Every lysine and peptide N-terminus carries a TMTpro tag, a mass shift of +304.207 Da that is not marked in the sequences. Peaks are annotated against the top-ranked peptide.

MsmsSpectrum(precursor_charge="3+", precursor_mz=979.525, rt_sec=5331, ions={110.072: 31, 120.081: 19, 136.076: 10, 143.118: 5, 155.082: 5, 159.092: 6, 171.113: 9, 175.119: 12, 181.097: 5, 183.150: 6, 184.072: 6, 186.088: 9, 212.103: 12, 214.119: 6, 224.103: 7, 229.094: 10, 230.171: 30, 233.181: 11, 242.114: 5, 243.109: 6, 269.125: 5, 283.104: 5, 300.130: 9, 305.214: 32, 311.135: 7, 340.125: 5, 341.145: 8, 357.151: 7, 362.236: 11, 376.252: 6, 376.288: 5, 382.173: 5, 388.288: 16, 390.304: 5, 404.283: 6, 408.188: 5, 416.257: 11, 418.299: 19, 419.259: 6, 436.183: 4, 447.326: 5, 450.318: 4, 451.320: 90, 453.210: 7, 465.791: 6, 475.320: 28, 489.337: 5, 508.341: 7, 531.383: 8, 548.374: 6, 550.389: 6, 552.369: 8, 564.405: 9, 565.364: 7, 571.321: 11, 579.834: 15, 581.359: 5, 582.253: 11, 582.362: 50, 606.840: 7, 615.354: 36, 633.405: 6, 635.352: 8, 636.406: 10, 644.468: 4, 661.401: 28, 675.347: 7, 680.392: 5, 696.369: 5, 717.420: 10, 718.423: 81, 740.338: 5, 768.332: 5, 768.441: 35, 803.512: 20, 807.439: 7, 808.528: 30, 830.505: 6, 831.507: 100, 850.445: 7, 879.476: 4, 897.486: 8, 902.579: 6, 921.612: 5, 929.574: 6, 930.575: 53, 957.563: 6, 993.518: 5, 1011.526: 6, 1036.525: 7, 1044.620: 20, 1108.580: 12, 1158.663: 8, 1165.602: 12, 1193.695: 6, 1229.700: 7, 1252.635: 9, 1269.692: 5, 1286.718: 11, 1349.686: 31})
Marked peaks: 831.507: b5, 451.320: y1, 718.423: b4, 930.575: b6, 582.362: y2, 768.441: y3, 305.214: whole tag, 1349.686: y9, 661.401: b3, 475.320: b2, 1044.620: b7, 803.512: a5, 1108.580: y6, 212.103: int. PN, 1165.602: y7, 1286.718: b10, 582.253: int. PSGPNE, 362.236: b1, 229.094: int. NN, 186.088: int. NA, 171.113: int. GL, 1252.635: y8, 300.130: int. NNA, 897.486: y4, 1158.663: b8, 341.145: int. PNE, 1229.700: b9, 357.151: int. NNAG, 224.103: int. PSG-H2O, 453.210: int. PSGPN, 675.347: y9^2, 159.092: imm W, 633.405: a3, 214.119: int. VN, 902.579: a6, 1011.526: y5, 243.109: int. NAG, 993.518: y5-H2O, 143.118: int. GL-CO, 1269.692: b10-NH3, 155.082: int. GP, 242.114: int. PSG, 269.125: int. GPN, 447.326: a2, 879.476: y4-H2O
ID: GLWGLVNNAGISTPSGPNEWMK, almost certain, 99%
Chemical formula: C120[13C]14H208N30[15N]4O37S
Calculated mass: 2935.5511 Da
Intensity explained: 62%
Cleavages seen: 19 of 21
Stretches of unproven order: I11-T13

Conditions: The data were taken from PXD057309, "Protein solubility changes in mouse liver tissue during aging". Sample: Mus musculus. Sample conditions: run type: fraction series; material: liver; fraction: 15. The digestion used trypsin. Instrument = Orbitrap Exploris 480; fragmentation = HCD.